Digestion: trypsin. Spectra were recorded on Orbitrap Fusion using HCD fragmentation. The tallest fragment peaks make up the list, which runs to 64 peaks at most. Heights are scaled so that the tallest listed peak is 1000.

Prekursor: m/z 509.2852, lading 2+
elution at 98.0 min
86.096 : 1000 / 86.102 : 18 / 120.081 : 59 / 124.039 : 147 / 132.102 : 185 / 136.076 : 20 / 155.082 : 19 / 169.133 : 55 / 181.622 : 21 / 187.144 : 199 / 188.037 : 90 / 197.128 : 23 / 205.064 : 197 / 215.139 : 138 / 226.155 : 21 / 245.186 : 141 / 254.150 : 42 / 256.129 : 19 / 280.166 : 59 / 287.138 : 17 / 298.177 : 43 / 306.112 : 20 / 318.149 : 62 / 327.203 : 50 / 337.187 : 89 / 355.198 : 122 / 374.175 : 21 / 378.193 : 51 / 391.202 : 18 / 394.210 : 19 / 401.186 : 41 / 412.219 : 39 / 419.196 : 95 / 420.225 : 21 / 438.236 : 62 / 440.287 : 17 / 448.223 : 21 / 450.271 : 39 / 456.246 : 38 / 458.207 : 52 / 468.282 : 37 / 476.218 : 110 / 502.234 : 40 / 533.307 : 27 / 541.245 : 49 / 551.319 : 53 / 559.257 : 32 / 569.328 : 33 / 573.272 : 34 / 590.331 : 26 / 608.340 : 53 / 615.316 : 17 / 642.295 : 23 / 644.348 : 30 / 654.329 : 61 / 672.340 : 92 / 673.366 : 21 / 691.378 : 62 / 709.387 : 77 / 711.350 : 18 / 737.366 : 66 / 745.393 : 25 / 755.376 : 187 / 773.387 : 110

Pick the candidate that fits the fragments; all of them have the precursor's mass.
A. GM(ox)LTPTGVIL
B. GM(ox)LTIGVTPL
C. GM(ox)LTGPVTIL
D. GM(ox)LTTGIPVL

C; GM(ox)LTGPVTIL. Matched b and y ions: 6 for A, 4 for B, 9 for C and 4 for D.

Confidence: very strong
Marked peaks: 86.096 L/I immonium; 187.144 int. LT-CO; 205.064 b2+; 755.376 b8-H2O+; 132.102 y1+; 245.186 y2+; 215.139 int. LT; 355.198 b4-CH4SO+; 476.218 b5+; 773.387 b8+; 419.196 b4+; 672.340 b7+; 709.387 b8-CH4SO+; 318.149 b3+; 654.329 b7-H2O+; 280.166 int. PVT-H2O; 169.133 int. PV-CO; 608.340 b7-CH4SO+; 458.207 b5-H2O+; 298.177 int. PVT; 254.150 b3-CH4SO+; 401.186 b4-H2O+; 412.219 b5-CH4SO+; 573.272 b6+; 644.348 a7+; 745.393 a8+; 197.128 int. PV; 448.223 a5+; 155.082 int. GP; 256.129 int. TGP; 391.202 a4+